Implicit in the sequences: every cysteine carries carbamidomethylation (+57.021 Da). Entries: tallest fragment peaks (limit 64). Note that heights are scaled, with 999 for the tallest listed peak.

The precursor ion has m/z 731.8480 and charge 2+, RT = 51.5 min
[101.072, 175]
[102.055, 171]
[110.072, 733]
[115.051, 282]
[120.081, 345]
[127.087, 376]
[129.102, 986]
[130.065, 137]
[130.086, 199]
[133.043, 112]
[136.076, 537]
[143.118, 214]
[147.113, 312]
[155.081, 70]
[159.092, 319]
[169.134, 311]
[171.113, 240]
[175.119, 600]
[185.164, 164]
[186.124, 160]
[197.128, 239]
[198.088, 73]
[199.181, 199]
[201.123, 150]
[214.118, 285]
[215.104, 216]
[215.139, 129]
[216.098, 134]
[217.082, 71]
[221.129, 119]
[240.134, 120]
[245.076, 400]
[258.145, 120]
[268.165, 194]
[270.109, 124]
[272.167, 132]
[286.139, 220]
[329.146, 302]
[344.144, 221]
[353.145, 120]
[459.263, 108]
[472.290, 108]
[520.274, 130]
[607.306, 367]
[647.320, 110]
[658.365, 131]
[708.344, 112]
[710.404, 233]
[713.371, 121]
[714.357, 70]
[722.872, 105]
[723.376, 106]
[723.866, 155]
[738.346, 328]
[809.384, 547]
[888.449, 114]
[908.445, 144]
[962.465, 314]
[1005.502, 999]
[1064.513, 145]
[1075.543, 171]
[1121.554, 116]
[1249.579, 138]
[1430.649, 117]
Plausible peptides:
  [+43.0058]-AVDEPVAMSSTGQK, 80%
  something else, 20%
Observed mass: 1461.681 Da
Matched peaks:
- y1, 147.11
- y5, 520.27
- y6, 607.31
- y7, 738.35
- y8, 809.38
- y9, 908.45
- y10, 1005.50
- y12, 1249.58
- b1, 115.05
- b2, 214.12
- b3, 329.15
- y1-H2O, 129.10
- y1-NH3, 130.09
- y2-NH3, 258.15
- a2, 186.12
- int. PVA, 268.17
- int. VDE, 344.14
- Imm-Q, 101.07
- Imm-E, 102.06

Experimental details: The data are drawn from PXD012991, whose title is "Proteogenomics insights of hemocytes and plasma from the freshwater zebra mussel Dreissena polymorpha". The sample originates from Dreissena polymorpha. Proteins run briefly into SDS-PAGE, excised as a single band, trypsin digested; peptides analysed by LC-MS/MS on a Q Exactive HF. Enzymatic digestion was performed using trypsin.